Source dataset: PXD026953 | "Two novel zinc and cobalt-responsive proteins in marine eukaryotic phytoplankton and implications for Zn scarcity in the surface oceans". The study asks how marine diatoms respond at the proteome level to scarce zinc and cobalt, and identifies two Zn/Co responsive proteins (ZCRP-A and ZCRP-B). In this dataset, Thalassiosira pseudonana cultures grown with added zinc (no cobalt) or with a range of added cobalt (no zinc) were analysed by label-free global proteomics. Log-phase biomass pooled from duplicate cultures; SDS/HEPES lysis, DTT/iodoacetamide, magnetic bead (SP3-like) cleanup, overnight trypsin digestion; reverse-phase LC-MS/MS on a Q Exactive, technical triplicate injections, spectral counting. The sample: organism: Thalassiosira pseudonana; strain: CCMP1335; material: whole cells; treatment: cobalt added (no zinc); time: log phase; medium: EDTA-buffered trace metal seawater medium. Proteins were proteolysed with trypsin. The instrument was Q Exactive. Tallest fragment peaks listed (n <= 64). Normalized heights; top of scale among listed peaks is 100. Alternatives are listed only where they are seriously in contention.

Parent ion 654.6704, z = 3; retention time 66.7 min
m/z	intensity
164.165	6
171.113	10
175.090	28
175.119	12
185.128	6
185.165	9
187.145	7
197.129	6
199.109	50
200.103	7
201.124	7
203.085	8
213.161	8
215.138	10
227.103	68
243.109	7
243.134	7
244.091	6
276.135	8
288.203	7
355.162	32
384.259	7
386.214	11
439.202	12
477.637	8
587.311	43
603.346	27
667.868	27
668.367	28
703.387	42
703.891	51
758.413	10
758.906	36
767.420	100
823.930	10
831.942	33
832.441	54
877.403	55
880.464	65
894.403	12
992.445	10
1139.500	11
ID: MAPEQAEAIISAAHRPNR (fairly high, 90%)
Elemental formula: C82H136N28O26S
Explained intensity: 78%
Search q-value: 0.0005
From protein: Uncharacterized protein (THAPSDRAFT_4820, B8C0D9)
Residues: 251-268
Order not shown by the fragments: M1-A2, A8-R15, P16-N17
Fragment assignments:
164.165	6	unassigned
171.113	10	unassigned
175.090	28	a(2)
175.119	12	y(1)
185.128	6	int(AI)
185.165	9	unassigned
187.145	7	unassigned
197.129	6	unassigned
199.109	50	int(PE-CO)
200.103	7	int(QA)
201.124	7	int(IS)
203.085	8	b(2)
213.161	8	unassigned
215.138	10	unassigned
227.103	68	int(PE)
243.109	7	unassigned
243.134	7	unassigned
244.091	6	unassigned
276.135	8	unassigned
288.203	7	unassigned
355.162	32	int(PEQ)
384.259	7	unassigned
386.214	11	y(3)
439.202	12	unassigned
477.637	8	unassigned
587.311	43	y(16)^3
603.346	27	y(11)^2
667.868	27	y(12)^2
668.367	28	y(12)^2 isotope
703.387	42	y(13)^2
703.891	51	y(13)^2 isotope
758.413	10	y(14)-H2O^2
758.906	36	y(14)-NH3^2
767.420	100	y(14)^2
823.930	10	unassigned
831.942	33	y(15)^2
832.441	54	y(15)^2 isotope
877.403	55	unassigned
880.464	65	y(16)^2
894.403	12	unassigned
992.445	10	unassigned
1139.500	11	unassigned